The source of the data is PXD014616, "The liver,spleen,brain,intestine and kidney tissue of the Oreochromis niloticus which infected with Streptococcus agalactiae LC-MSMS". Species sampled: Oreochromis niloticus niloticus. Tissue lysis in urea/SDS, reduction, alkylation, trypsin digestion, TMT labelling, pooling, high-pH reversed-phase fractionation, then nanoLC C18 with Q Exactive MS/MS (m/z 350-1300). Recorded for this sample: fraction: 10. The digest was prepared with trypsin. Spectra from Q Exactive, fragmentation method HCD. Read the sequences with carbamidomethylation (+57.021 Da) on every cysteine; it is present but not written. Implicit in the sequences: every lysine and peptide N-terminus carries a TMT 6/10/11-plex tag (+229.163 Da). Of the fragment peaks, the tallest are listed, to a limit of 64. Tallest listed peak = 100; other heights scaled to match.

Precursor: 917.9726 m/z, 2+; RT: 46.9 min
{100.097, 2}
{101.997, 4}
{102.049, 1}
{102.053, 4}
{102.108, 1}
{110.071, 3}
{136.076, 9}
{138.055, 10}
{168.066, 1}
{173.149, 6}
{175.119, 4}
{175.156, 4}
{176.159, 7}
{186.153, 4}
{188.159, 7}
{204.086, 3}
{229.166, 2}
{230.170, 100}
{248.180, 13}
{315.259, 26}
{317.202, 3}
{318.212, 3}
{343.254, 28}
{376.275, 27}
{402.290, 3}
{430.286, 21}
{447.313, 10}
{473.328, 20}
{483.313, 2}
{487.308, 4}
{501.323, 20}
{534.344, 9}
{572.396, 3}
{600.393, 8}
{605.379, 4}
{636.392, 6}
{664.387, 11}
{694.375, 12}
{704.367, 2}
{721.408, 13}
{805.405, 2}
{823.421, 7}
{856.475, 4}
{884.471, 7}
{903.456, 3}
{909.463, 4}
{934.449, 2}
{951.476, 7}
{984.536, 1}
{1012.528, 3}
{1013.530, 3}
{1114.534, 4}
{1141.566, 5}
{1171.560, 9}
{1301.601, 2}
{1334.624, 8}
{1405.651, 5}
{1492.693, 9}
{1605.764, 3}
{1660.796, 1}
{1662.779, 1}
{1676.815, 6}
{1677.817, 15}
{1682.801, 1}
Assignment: ISAYGYQECSAK, near certain
Mods: only the fixed ones
Formula: C75[13C]8H129N17[15N]2O25S
Monoisotopic mass: 1833.9337 Da
Precursor mass error: -1.7 ppm
Intensity explained: 75%
Bonds covered: 11 of 11
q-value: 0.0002
Source protein: Ras homolog gene family, member Ac (LOC100696538, I3K382)
Protein's organism: Oreochromis niloticus
Identified fragments:
{100.097, 2} [?]
{101.997, 4} [?]
{102.049, 1} [?]
{102.053, 4} [?]
{102.108, 1} [?]
{110.071, 3} [?]
{136.076, 9} [immonium Y]
{138.055, 10} [?]
{168.066, 1} [?]
{173.149, 6} [?]
{175.119, 4} [?]
{175.156, 4} [?]
{176.159, 7} [?]
{186.153, 4} [?]
{188.159, 7} [?]
{204.086, 3} [?]
{229.166, 2} [?]
{230.170, 100} [whole tag]
{248.180, 13} [?]
{315.259, 26} [a1]
{317.202, 3} [?]
{318.212, 3} [?]
{343.254, 28} [b1]
{376.275, 27} [y1]
{402.290, 3} [a2]
{430.286, 21} [b2]
{447.313, 10} [y2]
{473.328, 20} [a3]
{483.313, 2} [b3-H2O]
{487.308, 4} [?]
{501.323, 20} [b3]
{534.344, 9} [y3]
{572.396, 3} [?]
{600.393, 8} [?]
{605.379, 4} [?]
{636.392, 6} [a4]
{664.387, 11} [b4]
{694.375, 12} [y4]
{704.367, 2} [?]
{721.408, 13} [b5]
{805.405, 2} [y5-H2O]
{823.421, 7} [y5]
{856.475, 4} [a6]
{884.471, 7} [b6]
{903.456, 3} [?]
{909.463, 4} [precursor-NH3^2]
{934.449, 2} [y6-NH3]
{951.476, 7} [y6]
{984.536, 1} [a7]
{1012.528, 3} [b7]
{1013.530, 3} [b7 iso1]
{1114.534, 4} [y7]
{1141.566, 5} [b8]
{1171.560, 9} [y8]
{1301.601, 2} [b9]
{1334.624, 8} [y9]
{1405.651, 5} [y10]
{1492.693, 9} [y11]
{1605.764, 3} [?]
{1660.796, 1} [?]
{1662.779, 1} [?]
{1676.815, 6} [?]
{1677.817, 15} [?]
{1682.801, 1} [?]